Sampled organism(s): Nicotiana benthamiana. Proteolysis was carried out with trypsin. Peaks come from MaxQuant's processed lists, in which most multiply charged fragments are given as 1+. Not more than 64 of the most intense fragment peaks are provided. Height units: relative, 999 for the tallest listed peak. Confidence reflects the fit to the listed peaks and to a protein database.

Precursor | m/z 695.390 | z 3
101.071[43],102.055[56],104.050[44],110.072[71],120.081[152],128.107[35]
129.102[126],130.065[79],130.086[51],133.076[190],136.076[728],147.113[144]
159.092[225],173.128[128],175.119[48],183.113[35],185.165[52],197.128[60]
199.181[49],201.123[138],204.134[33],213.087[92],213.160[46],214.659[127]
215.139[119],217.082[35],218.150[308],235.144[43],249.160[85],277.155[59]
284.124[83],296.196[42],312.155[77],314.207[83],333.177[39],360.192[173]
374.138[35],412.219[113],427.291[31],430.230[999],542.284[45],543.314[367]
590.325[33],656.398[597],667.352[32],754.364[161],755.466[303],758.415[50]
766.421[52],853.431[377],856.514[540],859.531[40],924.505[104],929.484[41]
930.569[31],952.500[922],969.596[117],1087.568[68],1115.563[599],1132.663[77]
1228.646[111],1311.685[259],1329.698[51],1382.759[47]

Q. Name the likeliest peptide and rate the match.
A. WAQRPDVVYLTVLLPDAK
Certainty: 0.99

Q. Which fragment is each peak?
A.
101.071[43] Q immonium,102.055[56] unknown,104.050[44] unknown,110.072[71] unknown,120.081[152] unknown,128.107[35] unknown
129.102[126] y1-H2O,130.065[79] unknown,130.086[51] y1-NH3,133.076[190] unknown,136.076[728] Y immonium,147.113[144] y1
159.092[225] W immonium,173.128[128] unknown,175.119[48] unknown,183.113[35] unknown,185.165[52] internal VL-CO,197.128[60] internal LT-H2O
199.181[49] unknown,201.123[138] y2-NH3,204.134[33] unknown,213.087[92] internal PD,213.160[46] internal VL,214.659[127] unknown
215.139[119] internal LT,217.082[35] unknown,218.150[308] y2,235.144[43] unknown,249.160[85] internal YL-CO,277.155[59] internal YL
284.124[83] internal PDA,296.196[42] internal LTV-H2O,312.155[77] internal PDV,314.207[83] internal LTV,333.177[39] y3,360.192[173] unknown
374.138[35] unknown,412.219[113] y4-H2O,427.291[31] internal LTVL,430.230[999] y4,542.284[45] b4,543.314[367] y5
590.325[33] unknown,656.398[597] y6,667.352[32] unknown,754.364[161] b6,755.466[303] y7,758.415[50] unknown
766.421[52] unknown,853.431[377] b7,856.514[540] y8,859.531[40] unknown,924.505[104] a8,929.484[41] unknown
930.569[31] unknown,952.500[922] b8,969.596[117] y9,1087.568[68] a9,1115.563[599] b9,1132.663[77] y10
1228.646[111] b10,1311.685[259] b11-H2O,1329.698[51] b11,1382.759[47] unknown

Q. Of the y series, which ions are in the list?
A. y1, y2, y3, y4, y5, y6, y7, y8, y9 and y10.

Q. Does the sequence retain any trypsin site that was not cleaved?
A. No, none.

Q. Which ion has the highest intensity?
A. You are looking at y4 at m/z 430.230, which corresponds to the last 4 residues (PDAK), charge 1+.